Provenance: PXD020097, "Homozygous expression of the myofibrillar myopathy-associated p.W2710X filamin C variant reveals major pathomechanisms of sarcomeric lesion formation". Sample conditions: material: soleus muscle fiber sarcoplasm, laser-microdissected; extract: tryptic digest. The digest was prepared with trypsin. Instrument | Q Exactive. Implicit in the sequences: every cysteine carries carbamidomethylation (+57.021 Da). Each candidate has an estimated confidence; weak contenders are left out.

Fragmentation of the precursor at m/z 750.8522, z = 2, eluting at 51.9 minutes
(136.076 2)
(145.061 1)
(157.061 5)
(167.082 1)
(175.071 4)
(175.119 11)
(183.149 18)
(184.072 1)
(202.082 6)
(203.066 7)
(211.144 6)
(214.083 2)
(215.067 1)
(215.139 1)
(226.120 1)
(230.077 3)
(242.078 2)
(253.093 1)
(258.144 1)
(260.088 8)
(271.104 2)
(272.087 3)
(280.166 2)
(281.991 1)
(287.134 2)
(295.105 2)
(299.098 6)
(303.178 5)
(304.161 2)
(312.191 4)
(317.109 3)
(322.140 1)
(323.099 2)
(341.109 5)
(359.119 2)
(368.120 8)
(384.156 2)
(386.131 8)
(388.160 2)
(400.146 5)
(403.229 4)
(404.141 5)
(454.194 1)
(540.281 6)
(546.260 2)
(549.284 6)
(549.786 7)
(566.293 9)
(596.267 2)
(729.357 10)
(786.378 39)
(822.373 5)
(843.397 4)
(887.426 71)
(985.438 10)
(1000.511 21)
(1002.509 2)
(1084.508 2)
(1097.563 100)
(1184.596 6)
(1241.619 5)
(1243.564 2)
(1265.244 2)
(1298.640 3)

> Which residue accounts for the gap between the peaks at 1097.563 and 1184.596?
Spacing 87.033 -> serine (S), residue mass 87.032.

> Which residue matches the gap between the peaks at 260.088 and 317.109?
The residue mass of glycine (G) is 57.021, which matches the gap of 57.021.

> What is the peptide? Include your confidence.
* SDGGSPITGYYVER 99%

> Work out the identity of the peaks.
136.076: imm(Y), 145.061: internal GS, 175.071: a2, 175.119: y1, 183.149: internal PI-CO, 184.072: internal GGS-H2O, 202.082: internal GGS, 203.066: b2, 211.144: internal PI, 215.139: internal IT, 230.077: internal DGG, 242.078: b3-H2O, 260.088: b3, 287.134: y2-NH3, 299.098: b4-H2O, 304.161: y2, 312.191: internal PIT, 317.109: b4, 322.140: internal TGY, 384.156: internal GYY, 386.131: b5-H2O, 403.229: y3, 404.141: b5, 540.281: y9-H2O^2+, 549.284: y9^2+, 549.786: y9^2+ iso1, 566.293: y4, 596.267: b7-H2O, 729.357: y5, 786.378: y6, 887.426: y7, 1000.511: y8, 1097.563: y9, 1184.596: y10, 1241.619: y11, 1298.640: y12

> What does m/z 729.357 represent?
The peak at m/z 729.357 is y5: the last 5 residues (YYVER), charge 1+.

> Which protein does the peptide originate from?
Titin (Ttn, A2ASS6), residues 19518 to 19531.

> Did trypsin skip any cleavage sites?
None.

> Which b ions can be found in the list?
b2, b3, b4 and b5.